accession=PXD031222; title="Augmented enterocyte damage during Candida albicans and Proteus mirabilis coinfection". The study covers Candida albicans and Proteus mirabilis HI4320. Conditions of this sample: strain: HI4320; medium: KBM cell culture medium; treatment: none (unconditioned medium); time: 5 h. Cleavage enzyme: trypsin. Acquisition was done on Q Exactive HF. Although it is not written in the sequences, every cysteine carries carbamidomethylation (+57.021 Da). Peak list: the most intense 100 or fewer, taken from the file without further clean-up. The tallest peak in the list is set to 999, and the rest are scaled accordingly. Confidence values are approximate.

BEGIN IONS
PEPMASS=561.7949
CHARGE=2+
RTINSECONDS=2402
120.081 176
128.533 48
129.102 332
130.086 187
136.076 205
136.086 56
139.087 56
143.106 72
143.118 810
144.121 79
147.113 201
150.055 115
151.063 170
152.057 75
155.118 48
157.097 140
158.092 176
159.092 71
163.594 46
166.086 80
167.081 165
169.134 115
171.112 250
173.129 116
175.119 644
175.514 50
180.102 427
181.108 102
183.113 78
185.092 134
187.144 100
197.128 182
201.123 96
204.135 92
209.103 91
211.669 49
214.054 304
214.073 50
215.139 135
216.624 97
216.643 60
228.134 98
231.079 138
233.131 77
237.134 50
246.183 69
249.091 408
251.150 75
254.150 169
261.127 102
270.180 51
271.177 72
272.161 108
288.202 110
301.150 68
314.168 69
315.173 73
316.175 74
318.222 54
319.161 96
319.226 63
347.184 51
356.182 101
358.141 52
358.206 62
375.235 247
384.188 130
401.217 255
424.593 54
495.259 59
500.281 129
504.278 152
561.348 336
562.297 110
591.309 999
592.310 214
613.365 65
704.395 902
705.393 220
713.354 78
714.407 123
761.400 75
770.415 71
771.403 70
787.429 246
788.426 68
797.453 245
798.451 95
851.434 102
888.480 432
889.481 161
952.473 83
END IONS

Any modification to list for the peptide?
Yes. Present: oxidation on M4.

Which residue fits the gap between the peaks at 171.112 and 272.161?
Peak-to-peak difference 101.049; matches threonine (T), residue mass 101.048.

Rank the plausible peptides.
AVTM[Oxidation]ISESLR (0.99)

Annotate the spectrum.
| m/z | ion |
|---|---|
| 591.309 | y5 |
| 704.395 | y6 |
| 143.118 | a2 |
| 175.119 | y1 |
| 888.480 | y8-CH4SO |
| 171.112 | b2 |
| 375.235 | y3 |
| 787.429 | y7-CH4SO |
| 705.393 | y6 isotope |
| 592.310 | y5 isotope |
| 158.092 | y1-NH3 |
| 254.150 | b3-H2O |
| 889.481 | y8-CH4SO isotope |
| 504.278 | y4 |
| 288.202 | y2 |
| 272.161 | b3 |
| 851.434 | y7 |
| 952.473 | y8 |
| 144.121 | a2 isotope |
| 271.177 | y2-NH3 |
| 788.426 | y7-CH4SO isotope |
| 358.206 | y3-NH3 |

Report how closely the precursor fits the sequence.
Theoretical m/z 561.7948; mass error +0.2 ppm.

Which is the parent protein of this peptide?
Probable alcohol dehydrogenase (PMI0657, B4ESZ6, Proteus mirabilis), residues 219 to 228.